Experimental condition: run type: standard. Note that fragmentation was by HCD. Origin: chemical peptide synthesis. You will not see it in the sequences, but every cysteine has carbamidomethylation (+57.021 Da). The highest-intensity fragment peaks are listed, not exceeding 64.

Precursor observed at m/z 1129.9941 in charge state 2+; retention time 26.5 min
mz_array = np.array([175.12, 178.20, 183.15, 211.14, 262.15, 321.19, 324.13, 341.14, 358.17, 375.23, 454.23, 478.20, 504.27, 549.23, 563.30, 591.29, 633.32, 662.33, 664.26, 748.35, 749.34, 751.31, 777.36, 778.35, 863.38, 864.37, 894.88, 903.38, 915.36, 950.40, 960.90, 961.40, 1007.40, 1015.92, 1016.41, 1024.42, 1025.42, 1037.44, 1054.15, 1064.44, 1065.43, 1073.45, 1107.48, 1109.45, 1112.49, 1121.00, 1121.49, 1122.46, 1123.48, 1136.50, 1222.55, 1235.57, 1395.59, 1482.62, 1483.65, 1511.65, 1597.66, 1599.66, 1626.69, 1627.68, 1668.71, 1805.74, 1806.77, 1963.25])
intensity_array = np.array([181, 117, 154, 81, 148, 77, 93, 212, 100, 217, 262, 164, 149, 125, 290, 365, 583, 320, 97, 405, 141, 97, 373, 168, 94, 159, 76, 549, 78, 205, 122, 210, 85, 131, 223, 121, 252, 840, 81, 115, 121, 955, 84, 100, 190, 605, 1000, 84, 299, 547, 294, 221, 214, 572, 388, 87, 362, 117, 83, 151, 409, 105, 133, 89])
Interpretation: LPQDHADSCVVSSDDEELSR, probability 99%
Monoisotopic mass: 2257.9757 Da
Precursor mass error: -0.9 ppm
Bonds covered: 19 of 19
Stretches of unproven order: none
Assignments:
- y1, 175.12
- y2, 262.15
- y3, 375.23
- y4, 504.27
- y5, 633.32
- y6, 748.35
- y7, 863.38
- y8, 950.40
- y9, 1037.44
- y10, 1136.50
- y11, 1235.57
- y12, 1395.59
- y13, 1482.62
- y14, 1597.66
- y15, 1668.71
- y16, 1805.74
- y16++, 903.38
- y17++, 960.90
- y19++, 1073.45
- b2, 211.14
- b4, 454.23
- b5, 591.29
- b6, 662.33
- b7, 777.36
- b8, 864.37
- b9, 1024.42
- b10, 1123.48
- b11, 1222.55
- b14, 1511.65
- b15, 1626.69
- y16-NH3++, 894.88
- y18-H2O++, 1015.92
- y18-NH3++, 1016.41
- y19-H2O++, 1064.44
- b3-H2O, 321.19
- b9-NH3, 1007.40
- a2, 183.15
- a5, 563.30
- a14, 1483.65
- precursor-H2O++, 1121.00
- precursor-NH3++, 1121.49
- internal DHA, 324.13
- internal PQD, 341.14
- internal PQDH, 478.20
- internal PQDHAD, 664.26
- y17++ isotope, 961.40
- b15 isotope, 1627.68